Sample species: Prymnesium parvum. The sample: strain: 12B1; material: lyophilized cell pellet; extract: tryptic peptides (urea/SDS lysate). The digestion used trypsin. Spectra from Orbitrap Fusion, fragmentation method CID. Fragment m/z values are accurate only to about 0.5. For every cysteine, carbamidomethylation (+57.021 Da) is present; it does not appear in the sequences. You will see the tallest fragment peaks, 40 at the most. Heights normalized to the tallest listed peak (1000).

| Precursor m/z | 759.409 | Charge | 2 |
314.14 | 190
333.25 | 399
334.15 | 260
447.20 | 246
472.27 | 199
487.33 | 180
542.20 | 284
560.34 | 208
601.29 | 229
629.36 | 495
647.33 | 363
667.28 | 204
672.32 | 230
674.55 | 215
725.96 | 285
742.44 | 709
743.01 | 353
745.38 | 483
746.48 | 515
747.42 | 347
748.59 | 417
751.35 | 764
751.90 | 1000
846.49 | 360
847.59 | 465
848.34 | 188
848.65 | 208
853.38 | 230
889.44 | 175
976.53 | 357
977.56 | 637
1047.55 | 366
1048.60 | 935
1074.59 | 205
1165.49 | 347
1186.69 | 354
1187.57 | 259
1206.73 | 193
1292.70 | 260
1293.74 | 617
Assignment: LLSSAAETGELLWK, probability 0.90
Modifications: none
Chemical formula: C69H112N16O22
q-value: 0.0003
Source protein: Cytosol aminopeptidase domain-containing protein (AB1Y20_015781, A0AB34K1E9)
Protein's organism: Prymnesium parvum
Peaks accounted for: 333.25: y2; 745.38: y6; 846.49: y7; 314.14: b3; 472.27: b5; 672.32: b7; 542.20: y4-NH3